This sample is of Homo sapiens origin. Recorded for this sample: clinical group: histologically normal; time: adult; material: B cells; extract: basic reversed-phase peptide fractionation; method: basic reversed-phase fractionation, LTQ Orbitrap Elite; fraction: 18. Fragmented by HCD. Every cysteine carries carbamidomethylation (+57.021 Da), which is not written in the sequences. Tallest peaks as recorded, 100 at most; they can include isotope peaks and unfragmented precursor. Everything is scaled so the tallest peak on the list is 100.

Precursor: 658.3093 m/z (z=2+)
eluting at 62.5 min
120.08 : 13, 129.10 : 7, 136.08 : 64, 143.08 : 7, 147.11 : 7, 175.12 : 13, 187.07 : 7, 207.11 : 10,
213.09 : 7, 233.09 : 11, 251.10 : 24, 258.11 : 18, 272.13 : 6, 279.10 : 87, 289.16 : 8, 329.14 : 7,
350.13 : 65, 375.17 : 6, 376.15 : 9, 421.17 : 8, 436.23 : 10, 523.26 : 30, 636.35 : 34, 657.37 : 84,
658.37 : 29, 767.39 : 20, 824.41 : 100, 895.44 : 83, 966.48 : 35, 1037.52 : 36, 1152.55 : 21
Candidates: {"YDAAAGMLSFGGR": "very high"}
Modifications: none
Molecular formula: C57H86N16O18S
Calculated monoisotopic mass: 1314.6027 Da
Bonds covered: 11 of 12
Protein's organism: Homo sapiens
Neutral mass: 1314.604 Da
Residues the ladder does not order: none
Interpreted peaks: 175.12 [y1], 289.16 [y3], 436.23 [y4], 523.26 [y5], 636.35 [y6], 767.39 [y7], 824.41 [y8], 895.44 [y9], 966.48 [y10], 1037.52 [y11], 1152.55 [y12], 279.10 [b2], 350.13 [b3], 421.17 [b4], 272.13 [y3-NH3], 251.10 [a2], 143.08 [internal AA], 187.07 [internal DA], 258.11 [internal DAA], 329.14 [internal DAAA], 120.08 [immonium F], 136.08 [immonium Y]